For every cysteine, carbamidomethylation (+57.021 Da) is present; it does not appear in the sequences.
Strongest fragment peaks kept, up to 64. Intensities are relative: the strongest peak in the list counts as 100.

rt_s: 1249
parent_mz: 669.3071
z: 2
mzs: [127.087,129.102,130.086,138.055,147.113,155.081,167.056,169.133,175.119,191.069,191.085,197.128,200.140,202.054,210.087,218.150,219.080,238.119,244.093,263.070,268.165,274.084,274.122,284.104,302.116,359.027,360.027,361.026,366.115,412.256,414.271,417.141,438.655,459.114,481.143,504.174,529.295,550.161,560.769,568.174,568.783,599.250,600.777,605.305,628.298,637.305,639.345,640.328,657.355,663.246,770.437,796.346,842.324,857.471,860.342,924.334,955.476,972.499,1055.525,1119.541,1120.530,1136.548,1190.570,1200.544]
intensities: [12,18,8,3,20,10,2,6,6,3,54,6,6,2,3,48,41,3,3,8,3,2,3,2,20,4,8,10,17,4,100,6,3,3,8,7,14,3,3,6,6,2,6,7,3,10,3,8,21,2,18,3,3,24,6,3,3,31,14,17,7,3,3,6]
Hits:
  M[+15.9949]AM[+15.9949]DSLQDPVAK (0.99)
Modifications: oxidation on M1 and oxidation on M3 | Chemical formula: C54H92N14O21S2 | Monoisotopic mass: 1336.6003 Da | Backbone bonds with an ion: 10 of 11 | Protein match: Soluble lytic murein transglycosylase SdpA (sdpA, A0A0H3C7P1) | Protein's organism: Caulobacter vibrioides | Precursor neutral mass: 1336.600 Da
Assignments: y1 = 147.11 | y2 = 218.15 | y4 = 414.27 | y5 = 529.30 | y6 = 657.36 | y7 = 770.44 | y8 = 857.47 | y9 = 972.50 | y10 = 1119.54 | y11 = 1190.57 | b2 = 219.08 | b3 = 366.12 | b4 = 481.14 | b5 = 568.17 | b8 = 924.33 | y1-H2O = 129.10 | y1-NH3 = 130.09 | y2-H2O = 200.14 | y6-H2O = 639.35 | y6-NH3 = 640.33 | y9-NH3 = 955.48 | b2-CH4SO = 155.08 | b3-CH4SO = 302.12 | b4-CH4SO = 417.14 | b5-CH4SO = 504.17 | b5-H2O = 550.16 | b6-H2O = 663.25 | b8-CH4SO = 860.34 | a2 = 191.09 | prec-CH4SO++ = 637.31 | internal PV-CO = 169.13 | internal PV = 197.13 | internal QD = 244.09 | internal M[+15.9949]D = 263.07 | internal PVA = 268.17

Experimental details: The sample material stems from Caulobacter vibrioides. The sample: strain: NA1000 derivative; material: cells; extract: anti-FLAG co-immunoprecipitation after formaldehyde crosslinking. The peptides come from proteins digested with trypsin. MS instrument: Q Exactive Plus | fragmentation: HCD.